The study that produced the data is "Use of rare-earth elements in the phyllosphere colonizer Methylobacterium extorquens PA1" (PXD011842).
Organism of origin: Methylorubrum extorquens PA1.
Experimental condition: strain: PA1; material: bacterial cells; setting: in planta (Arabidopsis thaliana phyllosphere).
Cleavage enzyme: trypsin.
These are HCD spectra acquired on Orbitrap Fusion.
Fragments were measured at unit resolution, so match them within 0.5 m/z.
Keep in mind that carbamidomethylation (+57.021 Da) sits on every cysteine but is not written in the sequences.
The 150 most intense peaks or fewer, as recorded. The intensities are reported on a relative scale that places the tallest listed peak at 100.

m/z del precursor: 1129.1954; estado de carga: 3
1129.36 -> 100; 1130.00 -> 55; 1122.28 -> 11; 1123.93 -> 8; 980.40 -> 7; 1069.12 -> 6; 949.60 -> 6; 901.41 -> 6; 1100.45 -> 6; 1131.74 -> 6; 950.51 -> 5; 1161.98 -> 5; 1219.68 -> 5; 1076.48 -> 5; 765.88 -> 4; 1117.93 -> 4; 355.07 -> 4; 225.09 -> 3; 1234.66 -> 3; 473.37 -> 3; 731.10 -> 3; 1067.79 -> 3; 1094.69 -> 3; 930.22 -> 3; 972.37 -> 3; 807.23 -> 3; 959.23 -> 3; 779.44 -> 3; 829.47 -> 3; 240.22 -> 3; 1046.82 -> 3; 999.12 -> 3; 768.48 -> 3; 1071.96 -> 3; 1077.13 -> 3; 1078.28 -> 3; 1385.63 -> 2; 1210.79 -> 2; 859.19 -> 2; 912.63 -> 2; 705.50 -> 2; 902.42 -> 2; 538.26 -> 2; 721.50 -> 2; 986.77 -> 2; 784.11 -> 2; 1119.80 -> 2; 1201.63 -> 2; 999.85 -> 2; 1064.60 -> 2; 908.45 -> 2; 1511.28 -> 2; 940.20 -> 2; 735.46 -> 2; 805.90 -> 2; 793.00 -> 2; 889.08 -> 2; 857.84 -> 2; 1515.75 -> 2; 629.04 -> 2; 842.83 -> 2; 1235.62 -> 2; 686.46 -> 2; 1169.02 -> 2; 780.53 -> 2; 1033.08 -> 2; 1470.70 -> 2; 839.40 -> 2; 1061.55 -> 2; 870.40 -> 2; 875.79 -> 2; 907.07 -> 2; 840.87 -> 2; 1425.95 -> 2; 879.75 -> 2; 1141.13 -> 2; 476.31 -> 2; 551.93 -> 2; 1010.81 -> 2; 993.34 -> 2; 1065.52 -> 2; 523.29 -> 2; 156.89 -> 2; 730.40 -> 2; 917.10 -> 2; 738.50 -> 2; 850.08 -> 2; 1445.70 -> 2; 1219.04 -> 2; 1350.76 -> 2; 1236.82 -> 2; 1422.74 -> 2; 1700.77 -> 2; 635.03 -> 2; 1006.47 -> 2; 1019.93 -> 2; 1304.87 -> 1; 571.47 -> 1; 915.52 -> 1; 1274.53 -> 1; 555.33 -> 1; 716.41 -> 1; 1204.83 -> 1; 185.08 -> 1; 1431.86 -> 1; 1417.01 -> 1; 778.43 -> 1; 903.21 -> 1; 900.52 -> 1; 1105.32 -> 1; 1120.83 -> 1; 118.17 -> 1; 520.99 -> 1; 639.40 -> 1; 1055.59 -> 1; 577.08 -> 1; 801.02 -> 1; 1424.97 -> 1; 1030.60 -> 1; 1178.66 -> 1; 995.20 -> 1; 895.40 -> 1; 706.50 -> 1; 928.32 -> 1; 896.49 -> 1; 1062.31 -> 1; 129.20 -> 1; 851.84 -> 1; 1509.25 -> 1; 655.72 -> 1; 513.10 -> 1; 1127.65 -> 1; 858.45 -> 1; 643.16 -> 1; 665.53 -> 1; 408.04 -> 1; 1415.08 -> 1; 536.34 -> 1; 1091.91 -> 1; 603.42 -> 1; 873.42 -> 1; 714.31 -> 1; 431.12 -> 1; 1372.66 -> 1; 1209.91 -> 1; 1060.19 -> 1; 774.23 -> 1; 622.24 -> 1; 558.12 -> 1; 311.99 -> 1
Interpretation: SPGGGPYAGLDREPDDGSGAASHGLDGLIQSFER, probability 0.90
Mods: none
Calculated monoisotopic mass: 3384.5607 Da
Mass error: +1.1 ppm
Explained intensity: 14%
Cleavages seen: 14 of 33
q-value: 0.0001
Protein's organism: Methylorubrum extorquens
Measured neutral mass: 3384.564 Da
Fragment assignments: 538.26 y4, 779.44 y6, 949.60 y8, 1064.60 y9, 1234.66 y11, 765.88 y14++, 901.41 y18++, 959.23 y19++, 1385.63 y27++, 1515.75 y29++, 1100.45 y33+++, 185.08 b2, 972.37 b11, 735.46 b15++, 793.00 b16++, 1076.48 b23++, 1105.32 b24++, 1161.98 b25++, 1219.04 b26++, 1424.97 b30++, 839.40 b10-H2O, 1065.52 y9 isotope, 1235.62 y11 isotope